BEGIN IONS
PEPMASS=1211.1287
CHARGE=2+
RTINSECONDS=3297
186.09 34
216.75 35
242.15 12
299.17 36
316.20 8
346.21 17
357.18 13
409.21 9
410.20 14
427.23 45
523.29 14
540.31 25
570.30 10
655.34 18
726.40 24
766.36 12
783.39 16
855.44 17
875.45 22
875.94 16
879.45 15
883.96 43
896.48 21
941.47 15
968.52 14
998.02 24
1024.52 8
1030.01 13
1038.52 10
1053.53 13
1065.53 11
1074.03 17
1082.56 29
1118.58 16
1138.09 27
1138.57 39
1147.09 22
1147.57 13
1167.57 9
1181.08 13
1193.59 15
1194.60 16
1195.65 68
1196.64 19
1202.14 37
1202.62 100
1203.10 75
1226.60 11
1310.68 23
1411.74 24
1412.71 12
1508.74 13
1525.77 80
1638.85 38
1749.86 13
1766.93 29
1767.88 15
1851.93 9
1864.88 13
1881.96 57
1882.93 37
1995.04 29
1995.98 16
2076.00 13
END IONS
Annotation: 346.21 -> y3 +AQK | 570.30 -> y5 +SH | 726.40 -> y6 +R | 855.44 -> y7 +E | 968.52 -> y8 +L | 1082.56 -> y9 +N | 1195.65 -> y10 +L | 1310.68 -> y11 +D | 1411.74 -> y12 +T | 1525.77 -> y13 +N | 1638.85 -> y14 +I | 1766.93 -> y15 +Q | 883.96 -> y15^2 | 1881.96 -> y16 +D | 941.47 -> y16^2 | 1995.04 -> y17 +I | 998.02 -> y17^2 | 1118.58 -> y19^2 +LQ | 186.09 -> b2 +AN | 299.17 -> b3 +L | 427.23 -> b4 +Q | 540.31 -> b5 +I | 655.34 -> b6 +D | 783.39 -> b7 +Q | 896.48 -> b8 +I | 1226.60 -> b11 +NTD | 1851.93 -> b16 | 1038.52 -> b18^2 +SH | 1074.03 -> b19^2 +A | 1138.09 -> b20^2 +Q | 1065.53 -> y9-17 | 1508.74 -> y13-17 | 1749.86 -> y15-17 | 875.45 -> y15-17^2 | 1053.53 -> y18-17^2 | 409.21 -> b4-18 | 410.20 -> b4-17 | 523.29 -> b5-17 | 766.36 -> b7-17 | 879.45 -> b8-17 | 1030.01 -> b18-17^2 | 1202.14 -> precursor-18^2 | 1202.62 -> precursor-17^2 | 242.15 -> int. LQ | 357.18 -> int. QID
Suggested sequence: ANLQIDQINTDLNLERSHAQK
Posterior probability: 0.99
Modifications: none
Calculated monoisotopic mass: 2420.2408 Da
Precursor error: +0.8 ppm
Matched intensity: 74%
Bonds covered: 18 of 20
From protein: Myosin-9 (Myh9, Q8VDD5)
Neutral mass: 2420.243 Da
Residues the ladder does not order: A1-N2, S17-H18

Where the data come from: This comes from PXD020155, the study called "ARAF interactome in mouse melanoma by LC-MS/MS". The analysed material came from Mus musculus. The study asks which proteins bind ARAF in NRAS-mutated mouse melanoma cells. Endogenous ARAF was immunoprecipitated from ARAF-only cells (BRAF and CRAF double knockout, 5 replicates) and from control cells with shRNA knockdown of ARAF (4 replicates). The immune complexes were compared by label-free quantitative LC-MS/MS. The sample was digested using trypsin. The mass spectrometer used was Q Exactive HF-X, with HCD as the fragmentation method.